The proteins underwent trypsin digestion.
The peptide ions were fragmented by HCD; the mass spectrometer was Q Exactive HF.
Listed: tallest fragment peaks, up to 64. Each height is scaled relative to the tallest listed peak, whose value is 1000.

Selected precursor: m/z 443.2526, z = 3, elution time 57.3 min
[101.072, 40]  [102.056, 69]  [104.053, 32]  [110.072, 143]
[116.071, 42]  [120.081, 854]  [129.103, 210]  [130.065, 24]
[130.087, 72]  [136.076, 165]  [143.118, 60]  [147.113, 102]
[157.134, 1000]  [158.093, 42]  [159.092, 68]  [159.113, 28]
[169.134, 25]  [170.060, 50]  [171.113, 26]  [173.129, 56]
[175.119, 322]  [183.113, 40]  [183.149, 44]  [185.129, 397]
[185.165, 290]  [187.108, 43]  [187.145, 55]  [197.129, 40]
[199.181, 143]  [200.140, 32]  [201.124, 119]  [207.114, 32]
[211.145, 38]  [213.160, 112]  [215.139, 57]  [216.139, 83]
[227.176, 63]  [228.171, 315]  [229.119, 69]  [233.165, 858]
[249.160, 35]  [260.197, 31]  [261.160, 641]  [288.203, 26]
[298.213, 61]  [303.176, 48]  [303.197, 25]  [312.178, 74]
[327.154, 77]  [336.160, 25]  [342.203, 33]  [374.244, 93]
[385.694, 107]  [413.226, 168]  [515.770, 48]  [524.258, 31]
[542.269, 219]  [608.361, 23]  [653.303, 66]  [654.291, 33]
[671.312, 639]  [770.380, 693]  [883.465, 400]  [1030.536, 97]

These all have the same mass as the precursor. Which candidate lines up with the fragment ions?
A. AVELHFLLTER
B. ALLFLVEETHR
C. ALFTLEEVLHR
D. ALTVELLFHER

Candidate B, ALLFLVEETHR. Matches among the b and y ions: 2 for A, 14 for B, 3 for C and 2 for D.

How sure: high, 99%
What each peak is: 157.13 (a_2+), 233.17 (int. LF-CO), 120.08 (imm. F), 770.38 (y_6+), 261.16 (int. LF), 671.31 (y_5+), 883.47 (y_7+), 185.13 (b_2+), 175.12 (y_1+), 185.17 (int. LV-CO), 542.27 (y_4+), 413.23 (y_3+), 110.07 (imm. H), 199.18 (int. LL-CO), 201.12 (int. VE-CO), 213.16 (int. LV), 385.69 (y_6++), 1030.54 (y_8+), 374.24 (int. LLF), 327.15 (y_5-H2O++), 312.18 (y_2+), 102.06 (imm. E), 229.12 (int. VE), 653.30 (y_5-H2O+), 227.18 (int. LL), 298.21 (b_3+), 515.77 (y_8++), 158.09 (y_1-NH3+), 654.29 (y_5-NH3+), 342.20 (int. LVE), 207.11 (y_3++), 524.26 (y_4-H2O+), 336.16 (y_5++)